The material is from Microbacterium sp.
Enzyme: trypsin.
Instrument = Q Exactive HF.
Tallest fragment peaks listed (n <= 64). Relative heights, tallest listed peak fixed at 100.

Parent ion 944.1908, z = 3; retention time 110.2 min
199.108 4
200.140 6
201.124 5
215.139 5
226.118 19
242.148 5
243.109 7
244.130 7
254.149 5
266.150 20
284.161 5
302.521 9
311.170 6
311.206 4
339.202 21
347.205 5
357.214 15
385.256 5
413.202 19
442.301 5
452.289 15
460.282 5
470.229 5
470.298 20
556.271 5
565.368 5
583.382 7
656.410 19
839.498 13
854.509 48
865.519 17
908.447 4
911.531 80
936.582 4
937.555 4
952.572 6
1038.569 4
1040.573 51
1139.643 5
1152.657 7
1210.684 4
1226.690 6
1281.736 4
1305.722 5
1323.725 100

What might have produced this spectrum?
1. AATLLLQQIEAGANLPSVEGPTPVLTAR, 99%

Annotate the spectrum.
1323.725: y13; 911.531: y9; 1040.573: y10; 854.509: y8; 339.202: b4-H2O; 470.298: b5; 266.150: internal PSV-H2O; 656.410: y6; 226.118: b3-H2O; 413.202: internal PSVE; 357.214: b4; 452.289: b5-H2O; 839.498: b8; 244.130: b3; 243.109: internal GAN; 583.382: b6; 1152.657: b11; 442.301: a5; 565.368: b6-H2O; 1139.643: y11; 1305.722: y13-H2O; 347.205: y3; 284.161: internal PSV; 242.148: internal LQ; 215.139: internal TL; 199.108: internal PT